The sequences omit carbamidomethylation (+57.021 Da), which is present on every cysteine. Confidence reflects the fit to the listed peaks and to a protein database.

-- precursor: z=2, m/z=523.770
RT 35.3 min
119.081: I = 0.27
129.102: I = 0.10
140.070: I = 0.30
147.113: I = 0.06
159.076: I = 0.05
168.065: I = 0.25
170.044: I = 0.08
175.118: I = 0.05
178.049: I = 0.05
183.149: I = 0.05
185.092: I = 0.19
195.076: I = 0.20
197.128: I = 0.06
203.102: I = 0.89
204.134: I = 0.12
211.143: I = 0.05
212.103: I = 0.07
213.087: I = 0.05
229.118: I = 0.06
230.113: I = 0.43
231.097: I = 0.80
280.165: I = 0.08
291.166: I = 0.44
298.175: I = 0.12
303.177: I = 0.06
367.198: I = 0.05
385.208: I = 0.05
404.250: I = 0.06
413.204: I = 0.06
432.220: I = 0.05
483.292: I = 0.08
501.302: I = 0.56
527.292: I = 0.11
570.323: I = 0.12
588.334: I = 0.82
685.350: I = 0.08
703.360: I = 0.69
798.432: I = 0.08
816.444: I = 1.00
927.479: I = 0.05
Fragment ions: 147.11 = y1 +K; 204.13 = y2 +G; 291.17 = y3 +S; 404.25 = y4 +L; 501.30 = y5 +P; 588.33 = y6 +S; 703.36 = y7 +D; 816.44 = y8 +I; 231.10 = b2 +TQ[+0.9840]; 129.10 = y1-H2O; 483.29 = y5-H2O; 570.32 = y6-H2O; 685.35 = y7-H2O; 798.43 = y8-H2O; 927.48 = y9-H2O; 213.09 = b2-H2O; 203.10 = a2; 183.15 = int PL-CO; 185.09 = int SP; 211.14 = int PL; 229.12 = int ID; 280.17 = int SPL-H2O; 298.18 = int SPL; 385.21 = int SPLS; 413.20 = int IDSP
Best hit: TQ[+0.9840]IDSPLSGK (fairly high, 90%) or TQIDSPLSGK at M+1 (very low, 5%)
Modified residues: deamidation on Q2; Monoisotopic mass: 1045.5292 Da; Matched intensity: 76%; Order not shown by the fragments: T1-Q2

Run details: Organism of origin: Homo sapiens. The digesting enzyme was trypsin. Fragmentation was done with HCD.